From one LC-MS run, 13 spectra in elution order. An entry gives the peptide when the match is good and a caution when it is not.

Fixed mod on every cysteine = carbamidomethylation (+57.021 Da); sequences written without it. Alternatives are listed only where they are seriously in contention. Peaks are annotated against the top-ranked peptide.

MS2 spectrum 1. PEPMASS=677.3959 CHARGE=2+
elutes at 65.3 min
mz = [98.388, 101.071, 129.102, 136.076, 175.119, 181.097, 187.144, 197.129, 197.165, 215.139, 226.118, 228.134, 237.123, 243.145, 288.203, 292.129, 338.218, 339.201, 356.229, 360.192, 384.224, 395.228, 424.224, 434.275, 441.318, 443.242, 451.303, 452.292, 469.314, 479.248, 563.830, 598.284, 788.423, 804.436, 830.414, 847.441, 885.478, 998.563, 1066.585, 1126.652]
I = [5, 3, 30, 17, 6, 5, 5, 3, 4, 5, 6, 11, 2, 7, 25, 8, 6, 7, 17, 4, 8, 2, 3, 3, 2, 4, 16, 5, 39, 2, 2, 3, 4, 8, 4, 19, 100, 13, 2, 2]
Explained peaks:
885.478: y8
469.314: b4
288.203: y2
356.229: b3
451.303: b4-H2O
998.563: y9
228.134: b2
339.201: b3-NH3
243.145: internal-NK
338.218: b3-H2O
175.119: y1
788.423: y7
443.242: y8²⁺
598.284: internal-PGSLQD
101.071: Imm-Q
441.318: a4
1126.652: y10
563.830: y10²⁺
1066.585: b10
First choice: INKLPGSLQDIR (75%)
Neutral mass: 1352.777 Da

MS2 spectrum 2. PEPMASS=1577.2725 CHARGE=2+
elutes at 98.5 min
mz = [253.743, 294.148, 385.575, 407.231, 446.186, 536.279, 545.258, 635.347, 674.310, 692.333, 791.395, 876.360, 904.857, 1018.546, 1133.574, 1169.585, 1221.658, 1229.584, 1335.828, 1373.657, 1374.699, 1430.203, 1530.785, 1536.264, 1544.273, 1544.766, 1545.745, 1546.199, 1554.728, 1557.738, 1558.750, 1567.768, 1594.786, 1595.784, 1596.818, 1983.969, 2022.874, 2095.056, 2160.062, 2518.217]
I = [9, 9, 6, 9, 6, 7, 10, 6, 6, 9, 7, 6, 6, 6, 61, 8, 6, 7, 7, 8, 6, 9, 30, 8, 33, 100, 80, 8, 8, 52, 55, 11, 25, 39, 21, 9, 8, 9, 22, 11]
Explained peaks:
1544.766: p-CH4SO²⁺
1558.750: b14 M+1
1557.738: b14
1595.784: y14
2160.062: y19
1567.768: p-H2O²⁺
2518.217: b23
545.258: b5
1983.969: b18
294.148: y2
692.333: b6
1430.203: b26²⁺
407.231: y3
1373.657: b25²⁺
1169.585: y10
791.395: b7
536.279: y4
674.310: b6-H2O
446.186: b4
635.347: y5
First choice: TSQEVFVMAPHSKDPSIQ[Deamidated]GFCGIVEIM[Oxidation]K isolated at M+1 (90%)
Protein's organism: Nematostella vectensis
Neutral mass: 3152.530 Da (M+1 peak)

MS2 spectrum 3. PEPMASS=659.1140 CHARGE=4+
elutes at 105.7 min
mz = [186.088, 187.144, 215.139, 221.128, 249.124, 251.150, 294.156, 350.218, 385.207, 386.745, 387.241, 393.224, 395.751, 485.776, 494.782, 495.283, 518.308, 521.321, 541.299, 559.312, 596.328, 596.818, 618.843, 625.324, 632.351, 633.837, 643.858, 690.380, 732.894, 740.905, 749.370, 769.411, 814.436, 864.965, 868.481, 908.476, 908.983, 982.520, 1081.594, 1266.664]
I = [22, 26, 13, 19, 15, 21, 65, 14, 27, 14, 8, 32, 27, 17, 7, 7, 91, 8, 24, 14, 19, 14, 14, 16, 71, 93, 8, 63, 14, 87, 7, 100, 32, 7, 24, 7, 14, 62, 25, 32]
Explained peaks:
769.411: y6
633.837: y11²⁺
518.308: y4
740.905: y13²⁺
632.351: y5
294.156: b2
690.380: y12²⁺
982.520: y8
814.436: y14²⁺
1266.664: y11
393.224: b3
385.207: y6²⁺
187.144: internal-TL-CO
1081.594: y9
868.481: y7
541.299: y9²⁺
186.088: internal-GQ
221.128: internal-TF-CO
625.324: y11-NH3²⁺
249.124: internal-TF
618.843: b11-H2O²⁺
596.818: y10-NH3²⁺
908.983: y16²⁺ M+1
215.139: internal-TL
521.321: b4
908.476: y16²⁺
495.283: b9-H2O²⁺ M+1
494.782: b9-H2O²⁺
864.965: y15²⁺
First choice: [Carbamyl]-LHVKPSISTFTLGQVNVHNPFVR (85%)
Protein's organism: Nematostella vectensis
Neutral mass: 2632.427 Da

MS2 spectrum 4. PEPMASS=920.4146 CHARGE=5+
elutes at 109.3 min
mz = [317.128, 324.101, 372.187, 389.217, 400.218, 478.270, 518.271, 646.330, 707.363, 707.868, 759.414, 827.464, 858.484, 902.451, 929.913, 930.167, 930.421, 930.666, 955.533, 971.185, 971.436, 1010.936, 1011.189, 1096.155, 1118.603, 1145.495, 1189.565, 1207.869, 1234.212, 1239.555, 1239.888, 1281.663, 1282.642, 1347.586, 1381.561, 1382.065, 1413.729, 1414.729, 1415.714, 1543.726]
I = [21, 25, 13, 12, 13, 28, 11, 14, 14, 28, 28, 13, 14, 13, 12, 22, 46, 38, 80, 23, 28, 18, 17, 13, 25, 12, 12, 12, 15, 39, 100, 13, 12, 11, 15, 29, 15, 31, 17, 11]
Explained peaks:
1239.888: y31³⁺ M+1
955.533: y8
1239.555: y31³⁺
759.414: y6
478.270: y8²⁺
1118.603: y9
317.128: internal-GVC
858.484: y7
646.330: y5
400.218: b4
372.187: internal-NTGV
1281.663: y10
518.271: y4
First choice: AINTGVCYPTSFMGCHAGDKESYDDFKDFYYPVIQAYHK isolated at M+3 (55%)
Neutral mass: 4597.037 Da (M+3 peak)

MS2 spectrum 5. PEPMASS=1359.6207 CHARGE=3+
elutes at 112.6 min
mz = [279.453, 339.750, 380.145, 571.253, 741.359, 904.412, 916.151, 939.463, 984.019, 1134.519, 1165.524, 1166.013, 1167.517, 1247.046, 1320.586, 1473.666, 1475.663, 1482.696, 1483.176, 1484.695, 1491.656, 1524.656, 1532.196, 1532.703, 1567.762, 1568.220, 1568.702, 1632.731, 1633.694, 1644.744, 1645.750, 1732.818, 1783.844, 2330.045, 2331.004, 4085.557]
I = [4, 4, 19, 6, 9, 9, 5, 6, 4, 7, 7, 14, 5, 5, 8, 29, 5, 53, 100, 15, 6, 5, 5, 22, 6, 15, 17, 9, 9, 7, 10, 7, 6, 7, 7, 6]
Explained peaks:
1483.176: y26²⁺
1473.666: y12
1532.703: y27²⁺
380.145: b3
1568.220: y28²⁺
1166.013: y20²⁺
1645.750: y14
741.359: y6
904.412: y7
1632.731: y29²⁺
1732.818: y31²⁺
1134.519: y9
2331.004: y20
571.253: y4
First choice: YTDMTSLEAVPTSSVYPTKDEDGN[Deamidated]PLETEYGLCTYK isolated at M+1 (80%) / YTDMTSLEAVPTSSVYPTKDEDGNPLETEYGLCTYK isolated at M+2 (10%)
Deamidation and a 13C precursor both add about 1 Da.
Protein's organism: Nematostella vectensis
Neutral mass: 4075.840 Da (M+1 peak)

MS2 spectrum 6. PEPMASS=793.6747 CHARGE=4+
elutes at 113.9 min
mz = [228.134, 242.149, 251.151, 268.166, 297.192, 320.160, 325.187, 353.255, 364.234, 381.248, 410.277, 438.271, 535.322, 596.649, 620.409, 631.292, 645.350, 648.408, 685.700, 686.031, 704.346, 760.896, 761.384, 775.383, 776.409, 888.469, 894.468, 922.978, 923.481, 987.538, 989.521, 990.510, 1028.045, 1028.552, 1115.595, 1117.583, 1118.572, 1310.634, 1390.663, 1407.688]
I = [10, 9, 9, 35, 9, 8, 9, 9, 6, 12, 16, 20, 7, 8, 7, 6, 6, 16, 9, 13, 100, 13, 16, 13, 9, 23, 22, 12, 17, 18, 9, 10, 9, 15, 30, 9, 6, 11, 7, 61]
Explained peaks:
704.346: y12²⁺
1407.688: y12
268.166: internal-PLG
1115.595: b10
888.469: b8
894.468: y16²⁺
438.271: internal-LVQP
987.538: b9
923.481: y17²⁺ M+1
1028.552: y19²⁺ M+1
686.031: y19³⁺ M+1
760.896: y13²⁺
775.383: b7
381.248: internal-PGLL
922.978: y17²⁺
1310.634: y11
228.134: internal-VQ
325.187: internal-VQP
1028.045: y19²⁺
685.700: y19³⁺
242.149: internal-QL
596.649: y16³⁺
535.322: internal-PLGPGL
1390.663: y12-NH3
First choice: KMGLVDMLVQPLGPGLLPPSENTHQQLEK isolated at M+2 (90%)
Protein's organism: Nematostella vectensis
Neutral mass: 3170.670 Da (M+2 peak)

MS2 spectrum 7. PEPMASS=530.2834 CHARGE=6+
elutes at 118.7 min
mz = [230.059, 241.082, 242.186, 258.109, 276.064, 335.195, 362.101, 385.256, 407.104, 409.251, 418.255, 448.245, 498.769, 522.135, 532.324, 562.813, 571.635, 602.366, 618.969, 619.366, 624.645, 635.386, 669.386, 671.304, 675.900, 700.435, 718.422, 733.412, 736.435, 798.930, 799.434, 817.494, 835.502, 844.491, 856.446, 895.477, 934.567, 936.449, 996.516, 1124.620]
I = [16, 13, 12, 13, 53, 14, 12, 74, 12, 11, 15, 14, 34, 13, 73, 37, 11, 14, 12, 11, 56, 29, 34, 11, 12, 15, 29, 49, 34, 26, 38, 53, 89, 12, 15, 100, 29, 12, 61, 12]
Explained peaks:
895.477: y7
835.502: b8
385.256: y3
532.324: y4
996.516: y8
624.645: y15³⁺
817.494: b8-H2O
276.064: internal-CD
733.412: y12²⁺
799.434: y13²⁺ M+1
562.813: y9²⁺
736.435: b7
498.769: y8²⁺
669.386: y5
635.386: b6
934.567: b9
718.422: b7-H2O
798.930: y13²⁺
418.255: b8²⁺
856.446: y14²⁺
448.245: y7²⁺
335.195: y5²⁺
258.109: internal-QE
522.135: internal-CDMD
675.900: y11²⁺
936.449: y15²⁺
1124.620: y9
362.101: internal-DMD
242.186: internal-LK
407.104: internal-CDM
409.251: b8-H2O²⁺
First choice: VTLAHLTVVQELCDMDLLKTPEHFPIR isolated at M+1 (98%)
Protein's organism: Nematostella vectensis
Neutral mass: 3175.657 Da (M+1 peak)

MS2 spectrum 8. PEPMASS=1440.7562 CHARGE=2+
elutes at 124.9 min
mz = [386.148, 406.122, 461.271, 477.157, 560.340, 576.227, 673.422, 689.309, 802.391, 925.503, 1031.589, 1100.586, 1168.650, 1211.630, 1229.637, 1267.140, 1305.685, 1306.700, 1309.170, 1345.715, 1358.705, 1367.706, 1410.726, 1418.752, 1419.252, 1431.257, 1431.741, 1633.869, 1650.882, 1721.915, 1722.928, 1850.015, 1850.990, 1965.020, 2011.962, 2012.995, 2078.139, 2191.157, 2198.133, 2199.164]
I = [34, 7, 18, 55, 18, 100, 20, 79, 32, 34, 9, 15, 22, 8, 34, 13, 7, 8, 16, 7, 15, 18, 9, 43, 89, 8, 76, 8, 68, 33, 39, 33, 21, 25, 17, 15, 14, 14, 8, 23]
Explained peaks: no ion series assigned
First choice: not identified
Neutral mass: 2879.498 Da

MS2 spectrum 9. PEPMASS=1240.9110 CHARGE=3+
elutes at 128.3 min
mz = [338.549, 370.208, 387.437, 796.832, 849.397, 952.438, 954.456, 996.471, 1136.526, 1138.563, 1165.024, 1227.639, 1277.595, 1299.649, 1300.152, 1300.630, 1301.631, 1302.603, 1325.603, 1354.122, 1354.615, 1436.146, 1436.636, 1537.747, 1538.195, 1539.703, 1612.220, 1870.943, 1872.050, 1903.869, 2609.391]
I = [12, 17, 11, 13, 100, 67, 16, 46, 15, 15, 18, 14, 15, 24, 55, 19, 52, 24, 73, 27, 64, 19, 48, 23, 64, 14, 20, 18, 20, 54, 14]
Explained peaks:
849.397: y8
1325.603: y25²⁺
952.438: y18²⁺
1354.615: y26²⁺ M+1
1903.869: y18
1301.631: y12
996.471: y9
1354.122: y26²⁺
370.208: b3
First choice: LQQQFGFYGPPQGFGYPGPYGMPHAFPNGFMAGR isolated at M+2 (50%)
Neutral mass: 3719.711 Da (M+2 peak)

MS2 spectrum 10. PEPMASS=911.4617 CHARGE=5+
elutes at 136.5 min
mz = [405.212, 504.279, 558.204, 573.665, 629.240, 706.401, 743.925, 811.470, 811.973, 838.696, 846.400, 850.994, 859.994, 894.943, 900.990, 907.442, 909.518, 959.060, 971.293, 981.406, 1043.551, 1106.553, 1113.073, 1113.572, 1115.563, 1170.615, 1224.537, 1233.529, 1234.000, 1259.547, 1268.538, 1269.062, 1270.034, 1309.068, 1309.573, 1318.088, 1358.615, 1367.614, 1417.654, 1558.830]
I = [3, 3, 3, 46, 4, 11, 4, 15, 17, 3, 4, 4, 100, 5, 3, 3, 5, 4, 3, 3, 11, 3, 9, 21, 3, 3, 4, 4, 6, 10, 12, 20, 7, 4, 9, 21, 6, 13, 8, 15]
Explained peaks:
859.994: y17²⁺
573.665: y17³⁺
1318.088: b21²⁺
811.973: y16²⁺ M+1
811.470: y16²⁺
1367.614: b22²⁺
1268.538: b20²⁺
706.401: y14²⁺
1259.547: b20-H2O²⁺
1309.573: b21-NH3²⁺
1358.615: b22-H2O²⁺
909.518: y18²⁺
959.060: y19²⁺
1224.537: b19-NH3²⁺
1309.068: b21-H2O²⁺
850.994: y17-H2O²⁺
907.442: p-H2O⁵⁺
First choice: EYDDFEWLYHCLVTHNNIDAVVVPPLPARPLVTATAAESK isolated at M+2 (60%)
Neutral mass: 4552.272 Da (M+2 peak)

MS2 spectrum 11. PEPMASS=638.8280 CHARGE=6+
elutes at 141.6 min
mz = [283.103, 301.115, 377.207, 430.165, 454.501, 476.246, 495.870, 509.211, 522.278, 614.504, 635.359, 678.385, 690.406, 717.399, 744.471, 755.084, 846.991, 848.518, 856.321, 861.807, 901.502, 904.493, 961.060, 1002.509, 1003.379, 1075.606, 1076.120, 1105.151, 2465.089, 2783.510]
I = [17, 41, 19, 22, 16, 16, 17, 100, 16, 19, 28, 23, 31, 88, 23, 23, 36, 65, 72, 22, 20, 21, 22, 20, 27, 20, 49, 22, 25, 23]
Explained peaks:
509.211: b5
717.399: y19³⁺
856.321: b8
301.115: internal-EGN
846.991: y15²⁺
690.406: y12²⁺
1003.379: b9
755.084: y20³⁺
744.471: y6
1075.606: y19²⁺
283.103: internal-EGN-H2O
476.246: internal-NFLT
First choice: HGDAQMTDFIEGNFLTEQVEAIKELAGHLTNLKR isolated at M+2 (55%)
Neutral mass: 3826.924 Da (M+2 peak)

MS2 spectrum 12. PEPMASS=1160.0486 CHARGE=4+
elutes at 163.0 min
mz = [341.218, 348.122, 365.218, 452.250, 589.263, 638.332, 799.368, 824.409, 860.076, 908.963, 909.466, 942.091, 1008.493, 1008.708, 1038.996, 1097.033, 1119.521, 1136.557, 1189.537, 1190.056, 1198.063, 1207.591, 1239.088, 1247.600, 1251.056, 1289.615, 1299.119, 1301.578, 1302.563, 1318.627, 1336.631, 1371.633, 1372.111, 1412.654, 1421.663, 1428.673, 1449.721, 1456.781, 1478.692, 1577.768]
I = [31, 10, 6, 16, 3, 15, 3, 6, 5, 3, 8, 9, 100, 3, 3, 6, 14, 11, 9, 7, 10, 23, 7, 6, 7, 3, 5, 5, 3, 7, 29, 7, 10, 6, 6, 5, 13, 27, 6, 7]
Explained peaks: no ion series assigned
First choice: no reliable match
Neutral mass: 4636.165 Da

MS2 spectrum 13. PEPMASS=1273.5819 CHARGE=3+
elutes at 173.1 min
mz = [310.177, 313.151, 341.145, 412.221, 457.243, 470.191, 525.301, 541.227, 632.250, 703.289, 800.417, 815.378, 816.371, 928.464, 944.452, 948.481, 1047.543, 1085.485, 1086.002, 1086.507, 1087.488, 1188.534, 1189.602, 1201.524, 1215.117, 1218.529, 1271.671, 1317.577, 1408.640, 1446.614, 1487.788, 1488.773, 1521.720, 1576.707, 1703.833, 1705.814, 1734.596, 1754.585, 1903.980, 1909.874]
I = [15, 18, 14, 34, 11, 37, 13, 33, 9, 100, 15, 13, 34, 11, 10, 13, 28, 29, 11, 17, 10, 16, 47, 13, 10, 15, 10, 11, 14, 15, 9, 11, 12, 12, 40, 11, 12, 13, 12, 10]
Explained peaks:
703.289: y7
816.371: y8
541.227: internal-PNEEA
1047.543: b9
1188.534: y11
1446.614: y13
341.145: internal-PNE
948.481: b8
1317.577: y12
First choice: IGFPEYQLVDDM[Oxidation]IQCVNFLAEEEDKLPNEEASG isolated at M+3 (65%) / IGFPEYQLVDDM[Oxidation]IQCVN[Deamidated]FLAEEEDKLPNEEASG isolated at M+2 (20%)
Deamidation and a 13C precursor both add about 1 Da.
Protein's organism: Nematostella vectensis
Neutral mass: 3817.724 Da (M+3 peak)

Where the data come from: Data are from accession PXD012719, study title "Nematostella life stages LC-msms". The origin of the sample is Nematostella vectensis. Peptides were produced with trypsin as the protease. Fragmentation by HCD; spectra measured on Q Exactive.